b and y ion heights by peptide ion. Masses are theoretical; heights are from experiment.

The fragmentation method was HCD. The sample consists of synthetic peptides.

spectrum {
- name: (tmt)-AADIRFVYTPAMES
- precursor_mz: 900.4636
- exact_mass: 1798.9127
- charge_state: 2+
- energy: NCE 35
| Mass | Int. | label |
| ----- | ----- | ----- |
| 487.2714 | 999 | b3+ |
| 717.9008 | 669 | b11++ |
| 783.4210 | 350 | b12++ |
| 847.9423 | 340 | b13++ |
| 1313.6559 | 340 | y11+ |
| 633.8558 | 240 | b9++ |
| 301.2073 | 210 | b1+ |
| 534.2228 | 200 | y5+ |
| 583.3320 | 140 | b8++ |
| 682.3822 | 140 | b10++ |
| 372.2444 | 110 | b2+ |
| 1266.7043 | 90 | b9+ |
| 366.1329 | 80 | y3+ |
| 501.8003 | 80 | b7++ |
| 600.3555 | 60 | b4+ |
| 235.0925 | 50 | y2+ |
| 756.4565 | 40 | b5+ |
| 1002.5934 | 40 | b7+ |
| 1434.7943 | 40 | b11+ |
| 635.2705 | 30 | y6+ |
| 1165.6567 | 30 | b8+ |
| 106.0499 | 20 | y1+ |
| 798.3339 | 20 | y7+ |
| 1499.7198 | 20 | y13+ |
}

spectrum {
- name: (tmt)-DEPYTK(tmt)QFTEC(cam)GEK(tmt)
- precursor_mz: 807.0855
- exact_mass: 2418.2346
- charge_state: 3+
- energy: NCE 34
| Mass | Int. | label |
| ----- | ----- | ----- |
| 474.2397 | 999 | b2+ |
| 345.1971 | 729 | b1+ |
| 376.2757 | 529 | y1+ |
| 973.5083 | 529 | y12++ |
| 660.8636 | 440 | b7++ |
| 722.3704 | 430 | y4+ |
| 734.3978 | 370 | b8++ |
| 952.4607 | 330 | y6+ |
| 562.3398 | 320 | y3+ |
| 596.8344 | 270 | b6++ |
| 851.4130 | 260 | y5+ |
| 849.4430 | 220 | b10++ |
| 1099.5292 | 200 | y7+ |
| 1038.0297 | 190 | y13++ |
| 784.9217 | 180 | b9++ |
| 835.4035 | 140 | b5+ |
| 1022.4904 | 120 | b13++ |
| 792.9265 | 110 | y9++ |
| 843.4503 | 110 | y10++ |
| 1227.5876 | 110 | y8+ |
| 505.3183 | 90 | y2+ |
| 571.2925 | 70 | b3+ |
| 929.4583 | 60 | b11++ |
}

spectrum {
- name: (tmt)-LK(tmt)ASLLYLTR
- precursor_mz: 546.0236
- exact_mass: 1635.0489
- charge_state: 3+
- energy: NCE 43
| Mass | Int. | label |
| ----- | ----- | ----- |
| 486.3363 | 999 | b5++ |
| 542.8784 | 769 | b6++ |
| 429.7943 | 749 | b4++ |
| 175.1190 | 689 | y1+ |
| 936.5513 | 170 | y8+ |
| 386.2783 | 160 | b3++ |
| 343.2543 | 150 | b1+ |
| 624.4100 | 150 | b7++ |
| 665.3981 | 140 | y5+ |
| 552.3140 | 130 | y4+ |
| 865.5142 | 130 | y7+ |
| 350.7597 | 120 | b2++ |
| 276.1666 | 100 | y2+ |
| 647.4082 | 100 | y9++ |
| 971.6653 | 100 | b5+ |
| 389.2507 | 80 | y3+ |
| 778.4822 | 80 | y6+ |
| 858.5813 | 70 | b4+ |
| 1084.7494 | 60 | b6+ |
| 731.4759 | 40 | b9++ |
| 771.5493 | 30 | b3+ |
| 700.5121 | 20 | b2+ |
| 1293.8092 | 20 | y9+ |
| 680.9520 | 10 | b8++ |
| 1247.8127 | 10 | b7+ |
}

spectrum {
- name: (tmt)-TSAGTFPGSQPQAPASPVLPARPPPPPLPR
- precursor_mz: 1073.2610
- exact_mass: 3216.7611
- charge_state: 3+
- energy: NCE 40
| Mass | Int. | label |
| ----- | ----- | ----- |
| 870.5196 | 999 | y8+ |
| 647.3562 | 939 | b5+ |
| 794.4246 | 909 | b6+ |
| 546.3085 | 410 | b4+ |
| 418.2499 | 330 | b2+ |
| 1028.0967 | 330 | y20++ |
| 331.2179 | 310 | b1+ |
| 489.2870 | 290 | b3+ |
| 272.1717 | 270 | y2+ |
| 880.0225 | 270 | y17++ |
| 1163.5895 | 270 | b10+ |
| 773.4669 | 250 | y7+ |
| 1212.6792 | 240 | y24++ |
| 175.1190 | 230 | y1+ |
| 676.4141 | 230 | y6+ |
| 1035.5309 | 190 | b9+ |
| 579.3613 | 150 | y5+ |
| 948.4988 | 150 | b8+ |
| 752.4615 | 90 | y14++ |
| 915.5411 | 80 | y18++ |
| 1194.7106 | 70 | y11+ |
| 482.3085 | 60 | y4+ |
| 597.8589 | 60 | y11++ |
| 1759.0377 | 60 | y17+ |
| 795.9775 | 50 | y15++ |
| 1164.1527 | 50 | y23++ |
| 1365.2479 | 50 | y27++ |
| 1388.7008 | 50 | b12+ |
| 1286.2134 | 40 | y25++ |
| 1400.7665 | 40 | y28++ |
| 1444.2825 | 40 | y29++ |
| 338.7107 | 30 | y6++ |
| 979.5704 | 30 | y19++ |
| 1092.1260 | 30 | y21++ |
| 1522.3319 | 30 | b29++ |
| 435.7634 | 20 | y8++ |
| 654.4009 | 20 | y12++ |
| 1026.6207 | 20 | y9+ |
}